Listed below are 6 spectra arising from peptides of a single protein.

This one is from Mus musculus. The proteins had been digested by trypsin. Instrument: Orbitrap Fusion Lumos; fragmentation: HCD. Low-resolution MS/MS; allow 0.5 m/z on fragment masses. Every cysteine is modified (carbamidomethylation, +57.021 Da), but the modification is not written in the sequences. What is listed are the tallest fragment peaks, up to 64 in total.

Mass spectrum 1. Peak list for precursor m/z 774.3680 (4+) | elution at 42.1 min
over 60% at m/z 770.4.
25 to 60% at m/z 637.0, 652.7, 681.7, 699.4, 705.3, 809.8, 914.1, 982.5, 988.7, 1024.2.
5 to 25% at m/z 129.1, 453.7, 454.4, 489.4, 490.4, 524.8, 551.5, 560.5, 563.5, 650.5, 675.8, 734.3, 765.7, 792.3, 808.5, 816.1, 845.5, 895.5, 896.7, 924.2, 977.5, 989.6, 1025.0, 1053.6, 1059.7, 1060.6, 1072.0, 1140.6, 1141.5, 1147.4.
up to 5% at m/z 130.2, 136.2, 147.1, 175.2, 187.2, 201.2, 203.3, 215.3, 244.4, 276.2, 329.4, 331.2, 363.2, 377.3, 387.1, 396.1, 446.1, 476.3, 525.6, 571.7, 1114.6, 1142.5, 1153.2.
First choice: SRSDVDMDAAAEATRLHQSASSSASSLSTR (99%)
Fragment assignments: 175.2 (y1), 276.2 (y2), 331.2 (b3), 363.2 (y3), 446.1 (b4), 453.7 (b8++), 476.3 (y4), 489.4 (b9++), 524.8 (b10++), 560.5 (b11++), 563.5 (y5), 650.5 (y6), 652.7 (b18+++), 681.7 (b19+++), 705.3 (b20+++), 734.3 (b21+++), 792.3 (b23+++), 808.5 (y8), 816.1 (b24+++), 845.5 (b16++), 895.5 (y9), 914.1 (b17++), 924.2 (y18++), 977.5 (b9), 982.5 (y10), 988.7 (y19++), 1024.2 (y20++), 1053.6 (y11), 1059.7 (y21++), 1140.6 (y12), 1141.5 (y12 M+1)

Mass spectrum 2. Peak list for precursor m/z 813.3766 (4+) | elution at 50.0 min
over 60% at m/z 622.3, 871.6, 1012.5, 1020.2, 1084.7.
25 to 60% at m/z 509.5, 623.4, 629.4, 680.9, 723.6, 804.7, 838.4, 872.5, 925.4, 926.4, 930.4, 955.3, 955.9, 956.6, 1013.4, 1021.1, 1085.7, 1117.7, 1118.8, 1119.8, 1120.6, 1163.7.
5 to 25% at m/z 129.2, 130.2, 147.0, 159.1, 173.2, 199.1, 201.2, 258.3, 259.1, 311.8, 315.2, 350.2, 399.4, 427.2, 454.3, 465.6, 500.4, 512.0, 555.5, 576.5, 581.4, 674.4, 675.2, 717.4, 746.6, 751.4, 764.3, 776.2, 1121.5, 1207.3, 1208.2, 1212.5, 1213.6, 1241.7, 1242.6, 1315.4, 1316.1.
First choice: TRNSGIWDSPELDRNPAEEASSSEPAGSYK (99%)
Fragment assignments: 129.2 (y1-H2O), 147.0 (y1), 159.1 (imm. W), 199.1 (y3++), 258.3 (b2), 259.1 (b5++), 311.8 (y6++), 315.2 (b6++), 454.3 (y4), 509.5 (b9++), 581.4 (b15+++), 622.3 (y6), 623.4 (y6 M+1), 629.4 (b6), 723.6 (b19+++), 746.6 (y15-H2O++), 751.4 (y7), 776.2 (b21+++), 838.4 (y8), 871.6 (b15++), 925.4 (y9), 926.4 (y9 M+1), 930.4 (b8), 955.3 (b17++), 1012.5 (y10), 1013.4 (y10 M+1), 1020.2 (b18++), 1084.7 (b19++), 1117.7 (y21++), 1163.7 (b21++), 1207.3 (b22++), 1212.5 (y12), 1213.6 (y12 M+1), 1241.7 (b23-H2O++), 1315.4 (b24++)

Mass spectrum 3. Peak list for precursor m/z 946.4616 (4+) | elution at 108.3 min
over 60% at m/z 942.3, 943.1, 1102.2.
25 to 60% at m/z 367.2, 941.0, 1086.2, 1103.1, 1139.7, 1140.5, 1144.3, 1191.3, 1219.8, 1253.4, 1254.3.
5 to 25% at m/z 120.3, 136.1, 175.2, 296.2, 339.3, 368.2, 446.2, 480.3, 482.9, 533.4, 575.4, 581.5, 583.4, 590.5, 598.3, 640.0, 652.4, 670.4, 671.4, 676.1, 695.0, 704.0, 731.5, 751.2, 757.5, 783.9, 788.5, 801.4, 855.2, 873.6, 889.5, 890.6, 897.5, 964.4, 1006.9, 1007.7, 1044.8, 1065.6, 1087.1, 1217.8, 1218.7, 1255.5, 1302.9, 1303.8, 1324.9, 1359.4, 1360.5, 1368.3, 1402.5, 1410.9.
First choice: (pyro)-QLAALGDILSKYEEDRSAPMDFAVNTYMSHTGIR (99%)
Fragment assignments: 136.1 (imm. Y), 175.2 (y1), 296.2 (b3), 339.3 (a4), 367.2 (b4), 368.2 (b4 M+1), 446.2 (y4), 480.3 (b5), 482.9 (y8++), 533.4 (y9++), 581.5 (y10-H2O++), 583.4 (y5), 590.5 (y10++), 640.0 (y11++), 652.4 (b7 or y6-H2O), 670.4 (y6), 671.4 (y6 M+1), 801.4 (y7), 897.5 (y23+++), 942.3 (p-H2O++++), 964.4 (y8), 1006.9 (y26+++), 1044.8 (y27+++), 1065.6 (y9 or a11), 1102.2 (y29+++), 1139.7 (y30+++), 1144.3 (b21++), 1217.8 (b22++), 1253.4 (b23++), 1302.9 (b24++)

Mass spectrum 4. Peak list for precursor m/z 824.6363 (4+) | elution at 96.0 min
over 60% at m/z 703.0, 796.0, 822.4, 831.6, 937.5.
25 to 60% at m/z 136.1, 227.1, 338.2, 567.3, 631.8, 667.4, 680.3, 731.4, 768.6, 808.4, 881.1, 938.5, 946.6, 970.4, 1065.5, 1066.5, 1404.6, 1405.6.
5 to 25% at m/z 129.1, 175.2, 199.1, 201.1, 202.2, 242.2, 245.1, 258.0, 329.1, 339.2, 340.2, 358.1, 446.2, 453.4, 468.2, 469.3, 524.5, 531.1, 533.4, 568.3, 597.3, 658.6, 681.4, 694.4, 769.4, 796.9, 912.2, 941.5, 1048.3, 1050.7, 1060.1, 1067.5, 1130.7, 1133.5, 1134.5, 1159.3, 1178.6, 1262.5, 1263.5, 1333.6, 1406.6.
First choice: NSEDPRSALYEAQEAVMPEIQEQINDYR (99%)
Fragment assignments: 136.1 (imm. Y), 175.2 (y1), 227.1 (y3++), 338.2 (y2), 446.2 (b4), 533.4 (y8++), 567.3 (y4), 568.3 (y4 M+1), 631.8 (b11++), 667.4 (b12++), 680.3 (y5), 681.4 (y5 M+1), 703.0 (y11++), 731.4 (b13++), 768.6 (y12++), 796.0 (b14++), 808.4 (y6), 822.4 (b15-H2O++), 831.6 (b15++), 881.1 (b16++), 937.5 (y7), 938.5 (y7 M+1), 946.6 (b17++), 970.4 (b9), 1050.7 (b19-H2O++), 1065.5 (y8), 1066.5 (y8 M+1), 1133.5 (b10), 1134.5 (b10 M+1), 1178.6 (y9), 1262.5 (b11), 1333.6 (b12), 1404.6 (y11), 1405.6 (y11 M+1)

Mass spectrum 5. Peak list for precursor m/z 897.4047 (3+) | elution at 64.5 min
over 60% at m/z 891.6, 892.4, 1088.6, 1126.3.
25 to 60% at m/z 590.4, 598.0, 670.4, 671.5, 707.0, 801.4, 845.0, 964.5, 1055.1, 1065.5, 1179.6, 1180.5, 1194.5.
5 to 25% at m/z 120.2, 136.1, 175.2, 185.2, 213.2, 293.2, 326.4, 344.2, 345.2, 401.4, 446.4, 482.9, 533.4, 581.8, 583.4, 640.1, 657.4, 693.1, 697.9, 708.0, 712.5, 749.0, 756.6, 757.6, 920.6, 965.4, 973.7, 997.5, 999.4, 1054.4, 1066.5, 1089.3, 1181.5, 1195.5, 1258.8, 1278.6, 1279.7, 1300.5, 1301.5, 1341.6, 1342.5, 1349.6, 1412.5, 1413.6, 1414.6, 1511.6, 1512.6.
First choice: YEEDRSAPMDFAVNTYMSHTGIR (99%)
Fragment assignments: 120.2 (imm. F), 136.1 (imm. Y), 175.2 (y1), 293.2 (b2), 345.2 (y3), 401.4 (y7++), 446.4 (y4), 482.9 (y8++), 533.4 (y9++), 583.4 (y5), 590.4 (y10++), 598.0 (b10++), 640.1 (y11++), 670.4 (y6), 671.5 (b11++), 697.9 (b12-H2O++), 707.0 (b12++), 749.0 (y13++), 756.6 (b13++), 801.4 (y7), 891.6 (p-H2O+++), 920.6 (y16++), 964.5 (y8), 965.4 (y8 M+1), 999.4 (y18++), 1054.4 (b18++), 1065.5 (y9), 1066.5 (y9 M+1), 1179.6 (y10), 1180.5 (y10 M+1), 1194.5 (b10), 1195.5 (b10 M+1), 1258.8 (b22++), 1278.6 (y11), 1279.7 (y11 M+1), 1341.6 (b11), 1342.5 (b11 M+1), 1349.6 (y12), 1412.5 (b12), 1413.6 (b12 M+1), 1511.6 (b13), 1512.6 (b13 M+1)

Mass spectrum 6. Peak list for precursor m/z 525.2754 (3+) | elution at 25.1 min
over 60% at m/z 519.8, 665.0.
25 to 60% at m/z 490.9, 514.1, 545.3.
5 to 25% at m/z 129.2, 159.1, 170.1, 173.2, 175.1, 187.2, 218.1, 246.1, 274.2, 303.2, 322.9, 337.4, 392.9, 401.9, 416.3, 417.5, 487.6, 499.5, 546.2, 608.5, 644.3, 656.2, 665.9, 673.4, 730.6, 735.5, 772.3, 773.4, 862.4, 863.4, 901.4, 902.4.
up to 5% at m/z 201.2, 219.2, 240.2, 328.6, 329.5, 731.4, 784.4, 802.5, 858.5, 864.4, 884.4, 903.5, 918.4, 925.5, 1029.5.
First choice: NMLRQEEKELQR (99%)
Fragment assignments: 175.1 (y1), 218.1 (a2), 246.1 (b2), 303.2 (y2), 337.4 (y5++), 392.9 (y6-H2O++), 401.9 (y6++), 416.3 (y3), 487.6 (y11+++), 545.3 (y4), 546.2 (y4 M+1), 608.5 (y9++), 665.0 (y10++), 673.4 (y5), 730.6 (y11++), 772.3 (b6), 773.4 (b6 M+1), 784.4 (y6-H2O), 802.5 (y6), 884.4 (b7-NH3), 901.4 (b7), 902.4 (b7 M+1), 1029.5 (b8)

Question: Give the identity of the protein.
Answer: Rho guanine nucleotide exchange factor 11 (Arhgef11, Q68FM7).